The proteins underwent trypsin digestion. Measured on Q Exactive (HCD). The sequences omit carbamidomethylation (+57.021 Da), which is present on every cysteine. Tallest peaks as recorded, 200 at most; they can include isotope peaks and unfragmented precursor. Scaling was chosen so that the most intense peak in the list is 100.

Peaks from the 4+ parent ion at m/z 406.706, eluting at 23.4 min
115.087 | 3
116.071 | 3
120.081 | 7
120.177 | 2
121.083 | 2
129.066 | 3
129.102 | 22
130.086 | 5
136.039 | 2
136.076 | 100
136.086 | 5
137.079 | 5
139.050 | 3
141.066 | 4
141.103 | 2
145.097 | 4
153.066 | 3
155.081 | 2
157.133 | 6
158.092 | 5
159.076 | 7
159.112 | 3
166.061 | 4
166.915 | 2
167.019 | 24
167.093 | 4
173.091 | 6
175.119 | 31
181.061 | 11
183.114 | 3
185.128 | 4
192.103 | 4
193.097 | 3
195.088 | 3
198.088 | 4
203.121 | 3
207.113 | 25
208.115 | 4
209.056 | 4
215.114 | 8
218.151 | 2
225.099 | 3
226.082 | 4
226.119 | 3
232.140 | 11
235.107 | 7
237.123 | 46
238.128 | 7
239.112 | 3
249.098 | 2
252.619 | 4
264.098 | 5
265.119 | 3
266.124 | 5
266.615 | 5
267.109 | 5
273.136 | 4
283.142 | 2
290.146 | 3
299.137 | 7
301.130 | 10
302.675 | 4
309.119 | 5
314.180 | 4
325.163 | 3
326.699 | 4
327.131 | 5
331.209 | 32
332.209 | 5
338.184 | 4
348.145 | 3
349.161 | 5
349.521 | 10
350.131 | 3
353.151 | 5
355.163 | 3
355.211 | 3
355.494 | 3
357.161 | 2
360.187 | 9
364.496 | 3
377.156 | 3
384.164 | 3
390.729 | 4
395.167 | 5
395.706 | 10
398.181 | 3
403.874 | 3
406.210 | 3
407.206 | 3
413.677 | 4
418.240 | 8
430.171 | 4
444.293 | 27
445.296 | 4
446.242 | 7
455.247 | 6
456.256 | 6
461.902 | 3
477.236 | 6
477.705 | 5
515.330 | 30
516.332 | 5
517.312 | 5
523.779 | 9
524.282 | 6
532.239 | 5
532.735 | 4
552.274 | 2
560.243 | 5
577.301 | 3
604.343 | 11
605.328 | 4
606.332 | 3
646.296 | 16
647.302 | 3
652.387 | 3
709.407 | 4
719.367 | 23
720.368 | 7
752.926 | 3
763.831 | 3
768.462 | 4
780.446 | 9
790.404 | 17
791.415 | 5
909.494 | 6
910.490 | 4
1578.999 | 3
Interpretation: QNTAYHEAGHAIVGR
Confidence: 99%
Next best: nothing close
PTMs: none | Formula: C69H106N24O22 | Intensity explained: 52% | Measured neutral mass: 1622.795 Da
Fragment assignments: y1 +R 175.119; y2 +G 232.140; y3 +V 331.209; y4 +I 444.293; y5 +A 515.330; y6 +H 652.387; y6(2+) 326.699; y7 +G 709.407; y7(2+) 355.211; y8 +A 780.446; y8(2+) 390.729; y9 +E 909.494; y9(2+) 455.247; y10(2+) +H 523.779; y10(3+) 349.521; y11(3+) +Y 403.874; y1-17 158.092; y3-17 314.180; y9-18(2+) 446.242; b2-18 225.099; b2-17 226.082; b3-17 327.131; b5-18 560.243; b6-18(2+) 349.161; b7-18(2+) 413.677; b9-18(2+) 477.705; a2 215.114; internal AG 129.066; internal TA-28 145.097; internal TA-18 155.081; internal AI-28 157.133; internal GH-28 167.093; internal TA 173.091; internal AI 185.128; internal GH 195.088; internal AY-28 207.113; internal AY 235.107; internal HE-28 239.112; internal HE-18 249.098; internal AGH 266.124; internal HE 267.109; internal YH-28 273.136; internal YH 301.130; internal HEAG 395.167; internal YHE 430.171; Y immonium 136.076; Y immonium iso1 137.079; internal AY-28 iso1 208.115; y4 iso1 445.296; y5 iso1 516.332; y10(2+) iso1 524.282; y9 iso1 910.490